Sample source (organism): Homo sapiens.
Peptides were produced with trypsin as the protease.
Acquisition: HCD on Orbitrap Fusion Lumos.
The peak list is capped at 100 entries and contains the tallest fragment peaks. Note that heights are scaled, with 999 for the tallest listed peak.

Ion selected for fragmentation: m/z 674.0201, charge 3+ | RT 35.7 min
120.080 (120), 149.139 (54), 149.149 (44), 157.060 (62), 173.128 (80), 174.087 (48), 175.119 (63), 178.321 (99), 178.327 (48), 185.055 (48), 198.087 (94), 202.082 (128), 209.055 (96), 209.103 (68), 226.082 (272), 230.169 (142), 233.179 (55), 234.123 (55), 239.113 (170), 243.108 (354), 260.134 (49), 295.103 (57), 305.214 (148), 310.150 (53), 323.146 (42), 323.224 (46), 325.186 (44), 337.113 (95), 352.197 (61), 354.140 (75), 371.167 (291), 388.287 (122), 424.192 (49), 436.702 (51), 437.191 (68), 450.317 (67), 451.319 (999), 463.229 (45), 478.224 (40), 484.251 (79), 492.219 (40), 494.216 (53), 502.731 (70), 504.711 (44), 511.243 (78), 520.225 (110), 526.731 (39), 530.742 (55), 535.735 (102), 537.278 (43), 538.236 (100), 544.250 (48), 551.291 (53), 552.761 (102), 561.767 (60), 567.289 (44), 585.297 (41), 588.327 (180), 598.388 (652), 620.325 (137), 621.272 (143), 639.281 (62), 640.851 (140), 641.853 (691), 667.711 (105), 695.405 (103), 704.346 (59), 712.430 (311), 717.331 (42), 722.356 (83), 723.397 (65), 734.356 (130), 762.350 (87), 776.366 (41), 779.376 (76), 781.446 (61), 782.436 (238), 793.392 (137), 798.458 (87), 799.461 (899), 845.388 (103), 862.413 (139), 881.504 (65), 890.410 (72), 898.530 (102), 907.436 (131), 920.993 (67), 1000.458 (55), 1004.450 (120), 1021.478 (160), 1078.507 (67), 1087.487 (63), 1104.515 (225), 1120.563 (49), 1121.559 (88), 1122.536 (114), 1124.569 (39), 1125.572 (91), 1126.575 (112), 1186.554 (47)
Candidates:
1. NQQITHANNTVSNFK[TMTpro] [0.99]
PTMs: a TMTpro tag on K15 | Monoisotopic mass: 2019.0458 Da | Intensity explained: 59% | Protein: Heat shock protein 105 kDa (HSPH1, Q92598) | Residues the ladder does not order: N1-Q2
Matched peaks: 451.319 is y1; 598.388 is y2; 712.430 is y3; 799.461 is y4; 898.530 is y5; 243.108 is b2; 371.167 is b3; 484.251 is b4; 585.297 is b5; 722.356 is b6; 793.392 is b7; 907.436 is b8; 1021.478 is b9; 511.243 is b9^2; 1122.536 is b10; 561.767 is b10^2; 695.405 is y3-NH3; 781.446 is y4-H2O; 782.436 is y4-NH3; 881.504 is y5-NH3; 640.851 is y9-H2O^2; 226.082 is b2-NH3; 354.140 is b3-NH3; 567.289 is b5-H2O; 704.346 is b6-H2O; 776.366 is b7-NH3; 890.410 is b8-NH3; 1004.450 is b9-NH3; 502.731 is b9-NH3^2; 1104.515 is b10-H2O; 552.761 is b10-H2O^2; 174.087 is int SN-CO; 202.082 is int SN; 209.103 is int HA; 239.113 is int TH; 310.150 is int THA; 323.146 is int HAN; 352.197 is int ITH; 424.192 is int THAN; 437.191 is int HANN; 120.080 is immonium F; 305.214 is cleaved tag